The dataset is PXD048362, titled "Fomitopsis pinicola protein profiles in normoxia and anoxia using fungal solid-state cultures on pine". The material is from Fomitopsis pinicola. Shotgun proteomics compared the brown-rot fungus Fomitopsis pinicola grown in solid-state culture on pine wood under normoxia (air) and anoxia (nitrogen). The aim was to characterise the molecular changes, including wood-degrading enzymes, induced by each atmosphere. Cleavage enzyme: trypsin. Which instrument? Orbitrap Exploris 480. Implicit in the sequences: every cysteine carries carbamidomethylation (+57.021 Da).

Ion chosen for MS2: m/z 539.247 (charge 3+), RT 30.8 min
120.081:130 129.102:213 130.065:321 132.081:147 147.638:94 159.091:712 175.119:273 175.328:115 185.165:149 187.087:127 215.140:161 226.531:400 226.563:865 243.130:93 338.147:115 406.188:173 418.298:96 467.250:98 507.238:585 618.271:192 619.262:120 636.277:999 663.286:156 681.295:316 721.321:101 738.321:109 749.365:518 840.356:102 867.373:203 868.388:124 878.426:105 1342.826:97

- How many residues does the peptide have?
  Residues: 14.

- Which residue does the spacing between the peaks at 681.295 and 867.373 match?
  Taking the difference yields 186.078, in agreement with tryptophan (W), residue mass 186.079.

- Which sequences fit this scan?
  EAHGQTGWLETCAR (confidence 99%)

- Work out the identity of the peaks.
  immonium W	159.091
y1+	175.119
b3+	338.147
y3+	406.188
y4+	507.238
y5-H2O+	618.271
y5-NH3+	619.262
y5+	636.277
b7-H2O+	663.286
b7+	681.295
b13++	721.321
y6+	749.365
b8+	867.373